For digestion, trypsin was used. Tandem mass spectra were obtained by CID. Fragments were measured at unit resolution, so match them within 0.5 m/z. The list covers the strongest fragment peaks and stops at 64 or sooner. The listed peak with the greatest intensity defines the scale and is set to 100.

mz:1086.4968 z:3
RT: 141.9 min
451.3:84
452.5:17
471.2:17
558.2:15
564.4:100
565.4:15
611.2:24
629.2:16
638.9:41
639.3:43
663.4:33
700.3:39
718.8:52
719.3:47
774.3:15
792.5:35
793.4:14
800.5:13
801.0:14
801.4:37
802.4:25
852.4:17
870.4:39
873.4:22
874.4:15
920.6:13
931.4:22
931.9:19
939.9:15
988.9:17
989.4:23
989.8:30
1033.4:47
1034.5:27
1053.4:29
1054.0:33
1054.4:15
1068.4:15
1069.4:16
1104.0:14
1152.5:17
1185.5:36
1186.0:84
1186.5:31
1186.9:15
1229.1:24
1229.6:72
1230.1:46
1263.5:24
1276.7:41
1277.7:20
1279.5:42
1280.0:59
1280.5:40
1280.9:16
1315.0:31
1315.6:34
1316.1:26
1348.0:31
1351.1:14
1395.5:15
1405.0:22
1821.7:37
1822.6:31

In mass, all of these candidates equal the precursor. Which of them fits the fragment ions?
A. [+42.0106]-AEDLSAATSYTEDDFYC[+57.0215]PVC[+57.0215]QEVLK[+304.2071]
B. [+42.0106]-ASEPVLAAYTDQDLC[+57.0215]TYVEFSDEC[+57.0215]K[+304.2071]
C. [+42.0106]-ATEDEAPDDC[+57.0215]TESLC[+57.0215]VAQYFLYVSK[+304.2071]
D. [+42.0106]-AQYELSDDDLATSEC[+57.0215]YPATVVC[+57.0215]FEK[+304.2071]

(A)
Matching b and y ions: 26 for A, 3 for B, 2 for C and 5 for D.

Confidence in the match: 99%
Assignments: y1 451.3 | y1 iso1 452.5 | b4 471.2 | b5 558.2 | y2 564.4 | y2 iso1 565.4 | b6-H2O 611.2 | b6 629.2 | y8++ 638.9 | y3 663.4 | b7 700.3 | y9++ 718.8 | y4 792.5 | y4 iso1 793.4 | y10++ 800.5 | b8 801.4 | b9-H2O 870.4 | y5 920.6 | y12++ 931.4 | y13++ 989.4 | b10-H2O 1033.4 | b10-H2O iso1 1034.5 | y14++ 1054.0 | y15++ 1104.0 | b11 1152.5 | y16++ 1186.0 | y17++ 1229.6 | b12-H2O 1263.5 | y8 1276.7 | y8 iso1 1277.7 | y18++ 1280.0 | y19++ 1315.0 | b23++ 1348.0 | y20++ 1351.1 | b24-H2O++ or b24-NH3++ 1395.5 | b16 1821.7 | b16 iso1 1822.6